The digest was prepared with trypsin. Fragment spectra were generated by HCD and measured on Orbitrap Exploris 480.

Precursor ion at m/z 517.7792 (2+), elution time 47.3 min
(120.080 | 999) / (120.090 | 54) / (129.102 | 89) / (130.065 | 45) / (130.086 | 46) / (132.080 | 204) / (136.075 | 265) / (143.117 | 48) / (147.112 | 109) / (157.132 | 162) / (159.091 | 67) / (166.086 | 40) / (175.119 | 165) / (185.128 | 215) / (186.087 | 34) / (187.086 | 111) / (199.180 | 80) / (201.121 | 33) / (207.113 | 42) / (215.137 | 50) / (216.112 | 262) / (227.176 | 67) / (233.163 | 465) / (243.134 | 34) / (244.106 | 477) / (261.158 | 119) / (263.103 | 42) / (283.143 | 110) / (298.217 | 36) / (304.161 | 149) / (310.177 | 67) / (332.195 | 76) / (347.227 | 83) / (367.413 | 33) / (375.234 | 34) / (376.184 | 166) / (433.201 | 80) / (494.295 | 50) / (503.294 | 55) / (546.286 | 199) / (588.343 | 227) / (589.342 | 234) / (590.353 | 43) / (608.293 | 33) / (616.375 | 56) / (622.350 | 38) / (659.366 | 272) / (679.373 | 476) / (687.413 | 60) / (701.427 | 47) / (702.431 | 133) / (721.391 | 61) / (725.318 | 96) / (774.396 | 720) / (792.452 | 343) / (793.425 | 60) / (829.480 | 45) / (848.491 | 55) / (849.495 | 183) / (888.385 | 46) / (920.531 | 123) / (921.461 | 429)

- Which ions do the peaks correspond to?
  imm F	120.080
y6	774.396
a2	233.163
y7	921.461
y5	659.366
y4	546.286
b3	376.184
y1	175.119
y2	304.161
b2	261.158
internal-IL-CO	199.180
y3	433.201
internal-IL	227.176
internal-LE-CO	215.137
internal-FD	263.103
internal-LE	243.134

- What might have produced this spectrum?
  IFDILEER, probability 99%

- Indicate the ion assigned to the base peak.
  Assignment for m/z 120.080: imm F, i.e. the immonium ion of phenylalanine.